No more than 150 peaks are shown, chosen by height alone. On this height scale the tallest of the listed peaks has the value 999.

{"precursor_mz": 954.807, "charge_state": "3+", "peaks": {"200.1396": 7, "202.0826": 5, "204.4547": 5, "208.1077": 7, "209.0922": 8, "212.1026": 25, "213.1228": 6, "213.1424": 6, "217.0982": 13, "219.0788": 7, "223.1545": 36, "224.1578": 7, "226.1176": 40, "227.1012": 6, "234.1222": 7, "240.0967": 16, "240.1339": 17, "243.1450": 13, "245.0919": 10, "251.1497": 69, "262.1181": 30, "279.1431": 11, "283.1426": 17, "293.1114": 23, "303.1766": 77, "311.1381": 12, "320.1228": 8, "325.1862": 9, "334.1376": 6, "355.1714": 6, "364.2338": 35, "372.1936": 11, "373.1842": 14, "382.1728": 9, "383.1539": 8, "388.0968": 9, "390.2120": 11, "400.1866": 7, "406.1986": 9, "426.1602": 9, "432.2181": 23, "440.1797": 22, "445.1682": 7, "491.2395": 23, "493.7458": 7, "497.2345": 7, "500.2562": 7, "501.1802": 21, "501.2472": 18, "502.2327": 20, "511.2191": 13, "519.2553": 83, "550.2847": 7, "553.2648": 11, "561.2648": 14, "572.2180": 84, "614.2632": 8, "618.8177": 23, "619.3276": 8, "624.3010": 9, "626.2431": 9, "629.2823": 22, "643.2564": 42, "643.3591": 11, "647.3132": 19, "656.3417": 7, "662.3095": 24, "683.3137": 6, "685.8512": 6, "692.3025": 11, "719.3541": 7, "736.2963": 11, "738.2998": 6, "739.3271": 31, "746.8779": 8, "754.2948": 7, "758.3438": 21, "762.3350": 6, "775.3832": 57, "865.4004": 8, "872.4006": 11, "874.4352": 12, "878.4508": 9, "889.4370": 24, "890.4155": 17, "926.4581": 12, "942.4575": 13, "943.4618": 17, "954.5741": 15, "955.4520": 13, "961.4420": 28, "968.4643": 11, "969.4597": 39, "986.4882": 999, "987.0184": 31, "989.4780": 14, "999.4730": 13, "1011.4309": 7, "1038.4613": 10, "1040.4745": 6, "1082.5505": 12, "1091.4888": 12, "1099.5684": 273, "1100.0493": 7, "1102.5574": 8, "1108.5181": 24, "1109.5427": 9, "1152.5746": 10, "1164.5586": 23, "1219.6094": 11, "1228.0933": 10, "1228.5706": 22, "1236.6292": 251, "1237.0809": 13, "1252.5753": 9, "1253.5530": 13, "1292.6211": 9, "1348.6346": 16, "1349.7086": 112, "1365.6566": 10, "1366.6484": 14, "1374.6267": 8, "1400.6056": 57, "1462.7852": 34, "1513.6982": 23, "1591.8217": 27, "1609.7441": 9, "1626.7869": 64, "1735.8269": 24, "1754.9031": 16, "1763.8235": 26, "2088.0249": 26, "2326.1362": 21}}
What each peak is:
303.1766	y(2) +QR
432.2181	y(3) +E
561.2648	y(4) +E
662.3095	y(5) +T
889.4370	y(7) +NL
986.4882	y(8) +P
493.7458	y(8) 2+
1099.5684	y(9) +L
550.2847	y(9) 2+
1236.6292	y(10) +H
618.8177	y(10) 2+
1349.7086	y(11) +L
1462.7852	y(12) +I
1591.8217	y(13) +E
1754.9031	y(14) +Y
987.0184	y(16) 2+ +AF
1237.0809	y(20) 2+
262.1181	b(2) +FN
390.2120	b(3) +K
519.2553	b(4) +E
647.3132	b(5) +Q
775.3832	b(6) +Q
890.4155	b(7) +N[Deamidated]
961.4420	b(8) +A
1108.5181	b(9) +F
1400.6056	b(11) +YE
1513.6982	b(12) +I
1626.7869	b(13) +L
1763.8235	b(14) +H
2088.0249	b(17) +LPN
968.4643	y(8)-H2O
969.4597	y(8)-NH3
1082.5505	y(9)-NH3
1219.6094	y(10)-NH3
1100.0493	y(18)-NH3 2+
2326.1362	y(19)-H2O
1228.0933	y(20)-H2O 2+
1228.5706	y(20)-NH3 2+
1292.6211	y(21)-NH3 2+
245.0919	b(2)-NH3
373.1842	b(3)-NH3
501.2472	b(4)-H2O
502.2327	b(4)-NH3
758.3438	b(6)-NH3
872.4006	b(7)-H2O
1091.4888	b(9)-NH3
1253.5530	b(10)-H2O
692.3025	b(11)-NH3 2+
1609.7441	b(13)-NH3
234.1222	a(2)
212.1026	int(PN)
223.1545	int(LH-CO)
243.1450	int(NK)
251.1497	int(LH)
283.1426	int(FY-CO)
293.1114	int(YE)
311.1381	int(FY)
325.1862	int(LPN)
334.1376	int(N[Deamidated]AF)
364.2338	int(ILH)
382.1728	int(AFY)
406.1986	int(YEI)
440.1797	int(FYE)
511.2191	int(AFYE)
553.2648	int(FYEI)
224.1578	int(LH-CO) isotope
Candidates:
  FNKEQQN[Deamidated]AFYEILHLPNLTEEQR	probable
Chemical formula: C128H192N34O41 | Calculated mass: 2861.3984 Da | Matched intensity: 78% | Protein: Immunoglobulin G-binding protein A (spa, P38507) | Protein positions: 274-296 | Observed mass: 2861.399 Da | Order not shown by the fragments: F1-N2, Q22-R23

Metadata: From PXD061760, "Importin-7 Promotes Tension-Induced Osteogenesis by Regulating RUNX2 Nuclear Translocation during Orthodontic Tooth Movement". Organism(s): Rattus norvegicus. Sample details: material: bone marrow mesenchymal stem cells (lysate); pull-down: anti-IPO7 antibody; extract: immunoprecipitate. Proteins were proteolysed with trypsin. MS used: Q Exactive. Charge deconvolution was applied to those fragments whose charge was readable.